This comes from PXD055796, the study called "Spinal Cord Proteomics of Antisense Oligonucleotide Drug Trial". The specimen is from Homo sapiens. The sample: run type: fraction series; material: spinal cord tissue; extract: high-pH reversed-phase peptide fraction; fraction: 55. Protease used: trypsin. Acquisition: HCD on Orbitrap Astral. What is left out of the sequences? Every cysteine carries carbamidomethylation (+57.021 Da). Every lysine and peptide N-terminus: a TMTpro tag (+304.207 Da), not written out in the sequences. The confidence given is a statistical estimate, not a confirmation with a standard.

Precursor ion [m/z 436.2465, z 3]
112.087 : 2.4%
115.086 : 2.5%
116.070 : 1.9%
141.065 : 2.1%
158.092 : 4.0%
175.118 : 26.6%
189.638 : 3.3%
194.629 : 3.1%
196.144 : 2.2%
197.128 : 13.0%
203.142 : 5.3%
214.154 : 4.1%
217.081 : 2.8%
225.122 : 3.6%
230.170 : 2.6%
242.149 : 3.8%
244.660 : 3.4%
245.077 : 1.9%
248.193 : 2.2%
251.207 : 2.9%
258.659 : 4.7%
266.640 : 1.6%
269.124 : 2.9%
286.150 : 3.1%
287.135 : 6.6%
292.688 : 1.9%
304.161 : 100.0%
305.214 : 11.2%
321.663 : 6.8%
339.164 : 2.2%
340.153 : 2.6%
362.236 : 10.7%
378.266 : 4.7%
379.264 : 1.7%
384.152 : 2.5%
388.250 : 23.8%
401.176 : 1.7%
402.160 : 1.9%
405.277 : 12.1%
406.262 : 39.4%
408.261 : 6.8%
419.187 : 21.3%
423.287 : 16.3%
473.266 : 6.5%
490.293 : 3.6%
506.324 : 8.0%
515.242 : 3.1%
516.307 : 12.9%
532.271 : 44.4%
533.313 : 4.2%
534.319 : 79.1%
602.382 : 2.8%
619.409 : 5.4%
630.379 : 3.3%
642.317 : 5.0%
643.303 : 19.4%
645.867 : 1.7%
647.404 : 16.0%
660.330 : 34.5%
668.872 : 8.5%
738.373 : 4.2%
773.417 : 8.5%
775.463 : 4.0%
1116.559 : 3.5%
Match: TQLQLDER
Probability: 99%
Modified residues: only the fixed ones; Formula: C49[13C]7H96N14[15N]2O19; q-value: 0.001; Organism: Homo sapiens; Measured neutral mass: 1305.718 Da
Explained peaks:
- 175.118: y1+
- 304.161: y2+
- 419.187: y3+
- 532.271: y4+
- 266.640: y4++
- 660.330: y5+
- 773.417: y6+
- 406.262: b1+
- 534.319: b2+
- 647.404: b3+
- 775.463: b4+
- 158.092: y1-NH3+
- 286.150: y2-H2O+
- 287.135: y2-NH3+
- 401.176: y3-H2O+
- 402.160: y3-NH3+
- 515.242: y4-NH3+
- 642.317: y5-H2O+
- 643.303: y5-NH3+
- 321.663: y5-H2O++
- 516.307: b2-H2O+
- 630.379: b3-NH3+
- 378.266: a1+
- 506.324: a2+
- 619.409: a3+
- 214.154: QL-CO internal
- 217.081: DE-CO internal
- 242.149: QL internal
- 245.077: DE internal
- 112.087: R-NH3 immonium
- 305.214: cleaved tag